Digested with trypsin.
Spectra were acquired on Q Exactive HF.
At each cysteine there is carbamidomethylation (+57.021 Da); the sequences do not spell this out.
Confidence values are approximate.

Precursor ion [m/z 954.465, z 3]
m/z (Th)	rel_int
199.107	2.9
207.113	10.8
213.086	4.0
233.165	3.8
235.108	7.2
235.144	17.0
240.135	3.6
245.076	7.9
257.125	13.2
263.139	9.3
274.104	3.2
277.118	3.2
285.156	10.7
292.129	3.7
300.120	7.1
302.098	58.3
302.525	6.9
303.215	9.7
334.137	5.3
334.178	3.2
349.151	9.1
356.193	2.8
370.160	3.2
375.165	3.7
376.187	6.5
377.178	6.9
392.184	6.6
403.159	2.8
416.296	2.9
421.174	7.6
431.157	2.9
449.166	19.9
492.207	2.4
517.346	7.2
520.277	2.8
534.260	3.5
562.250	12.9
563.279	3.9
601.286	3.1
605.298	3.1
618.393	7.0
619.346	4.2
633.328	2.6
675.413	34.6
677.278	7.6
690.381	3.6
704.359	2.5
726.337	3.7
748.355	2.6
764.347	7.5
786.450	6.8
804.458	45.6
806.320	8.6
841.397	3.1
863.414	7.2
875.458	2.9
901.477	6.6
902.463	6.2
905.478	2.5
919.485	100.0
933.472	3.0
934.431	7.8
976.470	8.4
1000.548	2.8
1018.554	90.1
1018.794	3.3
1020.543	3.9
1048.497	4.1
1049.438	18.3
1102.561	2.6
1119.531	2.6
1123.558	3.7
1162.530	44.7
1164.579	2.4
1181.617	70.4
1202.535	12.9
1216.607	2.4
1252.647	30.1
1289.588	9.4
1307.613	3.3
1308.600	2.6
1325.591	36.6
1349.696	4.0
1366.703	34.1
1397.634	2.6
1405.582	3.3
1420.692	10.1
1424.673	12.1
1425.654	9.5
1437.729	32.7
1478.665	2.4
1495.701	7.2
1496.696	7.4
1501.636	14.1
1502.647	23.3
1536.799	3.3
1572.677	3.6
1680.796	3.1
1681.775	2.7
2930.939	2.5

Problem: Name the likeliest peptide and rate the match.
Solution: DGEFLDEKDLYVANAYVDEGTTLKR - firm

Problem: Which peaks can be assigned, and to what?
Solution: 303.215 is y2; 416.296 is y3; 517.346 is y4; 618.393 is y5; 675.413 is y6; 804.458 is y7; 919.485 is y8; 1018.554 is y9; 1181.617 is y10; 1252.647 is y11; 1366.703 is y12; 1437.729 is y13; 1536.799 is y14; 302.098 is b3; 449.166 is b4; 562.250 is b5; 677.278 is b6; 806.320 is b7; 1049.438 is b9; 1162.530 is b10; 1325.591 is b11; 1424.673 is b12; 1495.701 is b13; 748.355 is b13++; 1680.796 is b15; 786.450 is y7-H2O; 901.477 is y8-H2O; 902.463 is y8-NH3; 1000.548 is y9-H2O; 1164.579 is y10-NH3; 1420.692 is y13-NH3; 431.157 is b4-H2O; 1478.665 is b13-NH3; 274.104 is a3; 421.174 is a4; 534.260 is a5; 207.113 is AY-CO internal; 235.108 is AY internal; 235.144 is YV-CO internal; 245.076 is DE internal; 257.125 is ANA internal; 263.139 is YV internal; 277.118 is EF internal; 285.156 is VAN internal; 334.137 is GEF internal; 334.178 is YVA internal; 349.151 is NAY internal; 356.193 is VANA internal; 376.187 is FLD internal; 392.184 is DLY internal; 520.277 is KDLY internal; 1496.696 is b13 isotope

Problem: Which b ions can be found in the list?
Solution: b3, b4, b5, b6, b7, b9, b10, b11, b12, b13 and b15.